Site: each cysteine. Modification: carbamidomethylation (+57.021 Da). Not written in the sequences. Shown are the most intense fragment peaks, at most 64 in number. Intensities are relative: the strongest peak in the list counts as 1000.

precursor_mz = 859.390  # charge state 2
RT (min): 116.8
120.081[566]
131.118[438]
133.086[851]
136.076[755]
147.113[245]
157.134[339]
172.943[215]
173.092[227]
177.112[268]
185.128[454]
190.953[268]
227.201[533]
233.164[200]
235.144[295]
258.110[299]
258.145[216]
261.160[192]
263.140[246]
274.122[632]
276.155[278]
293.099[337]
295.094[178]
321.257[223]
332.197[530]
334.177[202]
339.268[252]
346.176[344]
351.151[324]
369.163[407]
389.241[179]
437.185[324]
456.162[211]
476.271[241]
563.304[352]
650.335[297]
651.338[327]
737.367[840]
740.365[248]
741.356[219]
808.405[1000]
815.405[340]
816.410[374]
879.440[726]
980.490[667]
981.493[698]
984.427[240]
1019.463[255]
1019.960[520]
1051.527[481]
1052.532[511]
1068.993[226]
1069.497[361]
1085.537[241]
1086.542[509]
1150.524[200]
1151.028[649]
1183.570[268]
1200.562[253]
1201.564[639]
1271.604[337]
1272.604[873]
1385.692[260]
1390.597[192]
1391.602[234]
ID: FENEM(ox)ATAASSSSLEK (probable)
Mods: oxidation on M5
Molecular formula: C70H112N18O30S
Calculated monoisotopic mass: 1716.7512 Da
Bonds covered: 11 of 15
Termini: one end was not made by the enzyme
Peak identities:
120.081[566] [immonium F]
131.118[438] [?]
133.086[851] [?]
136.076[755] [?]
147.113[245] [y1+]
157.134[339] [?]
172.943[215] [?]
173.092[227] [?]
177.112[268] [?]
185.128[454] [?]
190.953[268] [?]
227.201[533] [?]
233.164[200] [?]
235.144[295] [?]
258.110[299] [?]
258.145[216] [y2-H2O+]
261.160[192] [?]
263.140[246] [?]
274.122[632] [?]
276.155[278] [y2+]
293.099[337] [?]
295.094[178] [?]
321.257[223] [?]
332.197[530] [?]
334.177[202] [?]
339.268[252] [?]
346.176[344] [?]
351.151[324] [?]
369.163[407] [?]
389.241[179] [y3+]
437.185[324] [?]
456.162[211] [?]
476.271[241] [y4+]
563.304[352] [y5+]
650.335[297] [y6+]
651.338[327] [?]
737.367[840] [y7+]
740.365[248] [?]
741.356[219] [?]
808.405[1000] [y8+]
815.405[340] [?]
816.410[374] [?]
879.440[726] [y9+]
980.490[667] [y10+]
981.493[698] [y10+ isotope]
984.427[240] [?]
1019.463[255] [?]
1019.960[520] [?]
1051.527[481] [y11+]
1052.532[511] [y11+ isotope]
1068.993[226] [?]
1069.497[361] [?]
1085.537[241] [?]
1086.542[509] [?]
1150.524[200] [?]
1151.028[649] [?]
1183.570[268] [?]
1200.562[253] [?]
1201.564[639] [?]
1271.604[337] [?]
1272.604[873] [?]
1385.692[260] [?]
1390.597[192] [?]
1391.602[234] [?]

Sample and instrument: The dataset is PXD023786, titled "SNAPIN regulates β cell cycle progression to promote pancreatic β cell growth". Species of origin: Mus musculus. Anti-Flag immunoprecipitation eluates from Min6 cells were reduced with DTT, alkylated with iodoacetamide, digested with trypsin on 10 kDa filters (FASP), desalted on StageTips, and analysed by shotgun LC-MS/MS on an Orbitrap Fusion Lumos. Sample conditions: strain: Min6; material: pancreatic beta cell line cells; treatment: anti-Flag pull-down; extract: Flag immunoprecipitation eluate. Protein digestion was performed with trypsin. Precursors were fragmented using HCD; instrument: Orbitrap Fusion Lumos.